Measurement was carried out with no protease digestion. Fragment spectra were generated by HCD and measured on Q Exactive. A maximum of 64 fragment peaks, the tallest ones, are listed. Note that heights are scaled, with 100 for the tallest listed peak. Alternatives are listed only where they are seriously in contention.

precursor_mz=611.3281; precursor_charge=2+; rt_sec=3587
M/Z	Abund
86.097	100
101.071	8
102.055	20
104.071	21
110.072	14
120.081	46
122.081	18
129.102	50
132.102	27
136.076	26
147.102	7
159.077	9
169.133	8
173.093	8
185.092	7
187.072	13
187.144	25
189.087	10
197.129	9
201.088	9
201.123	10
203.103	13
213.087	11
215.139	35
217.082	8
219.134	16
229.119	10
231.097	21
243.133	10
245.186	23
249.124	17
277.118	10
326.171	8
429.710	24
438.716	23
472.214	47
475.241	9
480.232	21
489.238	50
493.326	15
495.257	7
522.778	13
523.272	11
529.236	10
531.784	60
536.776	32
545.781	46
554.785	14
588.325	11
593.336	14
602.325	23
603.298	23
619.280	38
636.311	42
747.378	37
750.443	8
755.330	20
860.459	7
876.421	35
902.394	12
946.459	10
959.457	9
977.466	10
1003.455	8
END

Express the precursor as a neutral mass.
Evaluating 2 × (m/z − 1.00728) gives 1220.642 Da.

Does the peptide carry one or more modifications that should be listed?
No, nothing to report.

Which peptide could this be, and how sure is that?
1. READFKETLL: almost certain, 99%

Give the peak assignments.
132.102 = y1; 245.186 = y2; 750.443 = y6; 472.214 = b4; 619.280 = b5; 747.378 = b6; 876.421 = b7; 438.716 = b7^2; 977.466 = b8; 489.238 = b8^2; 545.781 = b9^2; 429.710 = b7-H2O^2; 959.457 = b8-H2O; 480.232 = b8-H2O^2; 536.776 = b9-H2O^2; 602.325 = precursor-H2O^2; 159.077 = int(AD-CO); 173.093 = int(EA-CO); 187.072 = int(AD); 187.144 = int(TL-CO); 197.129 = int(TL-H2O); 201.088 = int(EA); 203.103 = int(ET-CO); 213.087 = int(ET-H2O); 215.139 = int(TL); 231.097 = int(ET); 86.097 = Imm-L/I; 102.055 = Imm-E; 120.081 = Imm-F

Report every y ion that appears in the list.
y1, y2 and y6.

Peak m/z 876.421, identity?
The m/z 876.421 peak is b7, meaning the first 7 residues (READFKE), charge 1+.

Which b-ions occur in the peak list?
b4, b5, b6, b7, b8 and b9.

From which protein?
Kinesin-like protein KIF20B (KIF20B, Q96Q89), residues 616 to 625.